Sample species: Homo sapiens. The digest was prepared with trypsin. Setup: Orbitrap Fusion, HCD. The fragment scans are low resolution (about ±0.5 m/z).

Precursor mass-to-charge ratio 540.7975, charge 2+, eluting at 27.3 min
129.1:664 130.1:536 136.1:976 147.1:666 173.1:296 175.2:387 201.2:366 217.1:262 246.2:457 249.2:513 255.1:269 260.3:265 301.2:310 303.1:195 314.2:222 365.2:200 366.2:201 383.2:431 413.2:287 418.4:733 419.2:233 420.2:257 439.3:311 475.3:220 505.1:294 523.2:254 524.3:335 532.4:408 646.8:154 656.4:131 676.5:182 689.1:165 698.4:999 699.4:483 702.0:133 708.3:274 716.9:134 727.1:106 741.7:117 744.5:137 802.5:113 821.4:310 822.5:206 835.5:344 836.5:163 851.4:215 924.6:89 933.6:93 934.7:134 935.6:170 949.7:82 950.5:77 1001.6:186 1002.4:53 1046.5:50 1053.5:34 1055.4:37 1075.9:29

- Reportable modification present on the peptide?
  No, none to report.

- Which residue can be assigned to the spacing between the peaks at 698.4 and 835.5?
  The gap comes to 137.1. The residue that fits is histidine (H), residue mass 137.1.

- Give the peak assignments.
  147.1	y1+ +K
260.3	y2+ +I
301.2	y5++ +DLL
698.4	y6+ +P
835.5	y7+ +H
418.4	y7++
949.7	y8+ +N
475.3	y8++
246.2	b2+ +MN
383.2	b3+ +H
708.3	b6+ +PDL
821.4	b7+ +L
129.1	y1-H2O+
365.2	b3-H2O+
366.2	b3-NH3+
699.4	y6+ iso1
822.5	b7+ iso1
836.5	y7+ iso1

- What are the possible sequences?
  MNHPDLLIK (near certain, 99%)

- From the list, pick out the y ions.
  y1, y2, y5, y6, y7 and y8.